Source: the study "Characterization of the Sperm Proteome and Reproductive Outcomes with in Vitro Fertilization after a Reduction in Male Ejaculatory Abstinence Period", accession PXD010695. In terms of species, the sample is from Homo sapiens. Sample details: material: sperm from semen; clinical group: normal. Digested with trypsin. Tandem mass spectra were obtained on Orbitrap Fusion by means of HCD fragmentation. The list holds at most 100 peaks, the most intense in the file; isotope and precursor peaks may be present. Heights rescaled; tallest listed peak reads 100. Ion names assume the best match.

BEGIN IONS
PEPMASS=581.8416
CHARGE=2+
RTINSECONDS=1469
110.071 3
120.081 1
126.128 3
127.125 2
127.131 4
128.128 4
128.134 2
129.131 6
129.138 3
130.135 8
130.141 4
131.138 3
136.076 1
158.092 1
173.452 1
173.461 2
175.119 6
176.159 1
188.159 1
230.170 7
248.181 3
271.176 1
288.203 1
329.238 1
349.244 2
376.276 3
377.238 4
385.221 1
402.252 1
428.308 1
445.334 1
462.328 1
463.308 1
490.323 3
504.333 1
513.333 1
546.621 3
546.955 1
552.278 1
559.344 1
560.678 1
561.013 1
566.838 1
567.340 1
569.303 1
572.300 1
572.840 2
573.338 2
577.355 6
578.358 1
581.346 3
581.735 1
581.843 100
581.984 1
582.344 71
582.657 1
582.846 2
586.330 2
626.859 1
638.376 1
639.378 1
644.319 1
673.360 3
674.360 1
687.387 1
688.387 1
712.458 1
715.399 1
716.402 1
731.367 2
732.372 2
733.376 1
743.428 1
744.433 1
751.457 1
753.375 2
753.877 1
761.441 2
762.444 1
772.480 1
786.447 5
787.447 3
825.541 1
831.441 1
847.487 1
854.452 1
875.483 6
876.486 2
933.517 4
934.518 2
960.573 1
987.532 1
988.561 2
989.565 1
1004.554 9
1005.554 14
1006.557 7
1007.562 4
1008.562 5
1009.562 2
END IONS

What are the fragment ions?
175.119 [y1 +R], 288.203 [y2 +L], 586.330 [y5 +PSN], 673.360 [y6 +S], 786.447 [y7 +L], 377.238 [b1 +(+229.16)-F], 490.323 [b2 +L], 577.355 [b3 +S], 761.441 [b5 +PS], 875.483 [b6 +N], 988.561 [b7 +L], 158.092 [y1-NH3], 271.176 [y2-NH3], 385.221 [y3-NH3], 569.303 [y5-NH3], 559.344 [b3-H2O], 743.428 [b5-H2O], 349.244 [a1], 462.328 [a2], 847.487 [a6], 960.573 [a7], 572.840 [parent-H2O++], 581.843 [parent++], 120.081 [imm(F)], 230.170 [intact tag], 126.128 [reporter], 127.125 [reporter], 127.131 [reporter], 128.128 [reporter], 128.134 [reporter], 129.131 [reporter], 129.138 [reporter], 130.135 [reporter], 130.141 [reporter], 131.138 [reporter], 573.338 [parent-H2O++ iso1], 578.358 [b3 iso1], 582.344 [parent++ iso1], 582.846 [parent++ iso2], 674.360 [y6 iso1], 744.433 [b5-H2O iso1], 762.444 [b5 iso1], 787.447 [y7 iso1], 876.486 [b6 iso1], 989.565 [b7 iso1]

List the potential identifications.
(+229.16)-FLSPSNLR (prob. 0.99)

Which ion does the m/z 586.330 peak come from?
m/z 586.330 is due to y5, that is, the last 5 residues (PSNLR), charge 1+.

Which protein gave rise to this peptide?
Metalloreductase STEAP4 (STEAP4, Q687X5), residues 406 to 413.